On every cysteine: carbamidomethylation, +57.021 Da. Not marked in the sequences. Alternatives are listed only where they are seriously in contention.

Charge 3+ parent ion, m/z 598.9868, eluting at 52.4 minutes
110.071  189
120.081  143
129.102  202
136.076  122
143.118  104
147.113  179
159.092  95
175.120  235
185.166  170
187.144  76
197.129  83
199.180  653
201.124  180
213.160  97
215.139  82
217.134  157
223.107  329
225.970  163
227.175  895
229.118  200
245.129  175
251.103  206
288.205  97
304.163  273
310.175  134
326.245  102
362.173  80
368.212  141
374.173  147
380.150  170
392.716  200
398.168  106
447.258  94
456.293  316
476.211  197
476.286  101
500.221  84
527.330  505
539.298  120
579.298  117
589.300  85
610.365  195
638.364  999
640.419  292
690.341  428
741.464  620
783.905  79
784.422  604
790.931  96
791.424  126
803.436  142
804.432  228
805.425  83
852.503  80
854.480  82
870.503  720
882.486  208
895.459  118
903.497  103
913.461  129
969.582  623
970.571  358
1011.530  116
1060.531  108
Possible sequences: {"DIRPGVPFEPTYIYK": 0.99}
Chemical formula: C86H127N19O23 | Mass error: +1.9 ppm | Explained intensity: 32% | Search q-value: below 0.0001
What each peak is:
110.071  189 <none>
120.081  143 <F immonium>
129.102  202 <y1-H2O>
136.076  122 <Y immonium>
143.118  104 <none>
147.113  179 <y1>
159.092  95 <none>
175.120  235 <none>
185.166  170 <none>
187.144  76 <none>
197.129  83 <none>
199.180  653 <none>
201.124  180 <a2>
213.160  97 <none>
215.139  82 <none>
217.134  157 <none>
223.107  329 <none>
225.970  163 <none>
227.175  895 <none>
229.118  200 <b2>
245.129  175 <none>
251.103  206 <none>
288.205  97 <none>
304.163  273 <none>
310.175  134 <y2>
326.245  102 <none>
362.173  80 <internal PTY>
368.212  141 <b7²⁺>
374.173  147 <internal PFE>
380.150  170 <none>
392.716  200 <y6²⁺>
398.168  106 <none>
447.258  94 <none>
456.293  316 <none>
476.211  197 <none>
476.286  101 <none>
500.221  84 <none>
527.330  505 <none>
539.298  120 <b5>
579.298  117 <y9²⁺>
589.300  85 <none>
610.365  195 <a6>
638.364  999 <b6>
640.419  292 <none>
690.341  428 <none>
741.464  620 <none>
783.905  79 <y13²⁺>
784.422  604 <y6>
790.931  96 <none>
791.424  126 <none>
803.436  142 <none>
804.432  228 <none>
805.425  83 <none>
852.503  80 <none>
854.480  82 <none>
870.503  720 <none>
882.486  208 <b8>
895.459  118 <y7-H2O>
903.497  103 <none>
913.461  129 <y7>
969.582  623 <none>
970.571  358 <none>
1011.530  116 <b9>
1060.531  108 <y8>
Likely also present: LLVETIAPAIR (2+), giving 175.120 y1, 227.175 b2, 288.205 y2, 326.245 b3, 456.293 y4, 527.330 y5, 640.419 y6, 741.464 y7, 870.503 y8

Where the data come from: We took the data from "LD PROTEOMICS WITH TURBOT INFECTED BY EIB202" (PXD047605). The biological material was derived from Scophthalmus maximus. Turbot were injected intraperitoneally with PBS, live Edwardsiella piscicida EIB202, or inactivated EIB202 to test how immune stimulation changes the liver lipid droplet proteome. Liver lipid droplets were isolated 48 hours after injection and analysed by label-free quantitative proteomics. Sample conditions: material: liver lipid droplets; time: 48 hours post-injection; treatment: PBS injection (control). Protease for the digest: trypsin. Instrument = Q Exactive HF; fragmentation = HCD.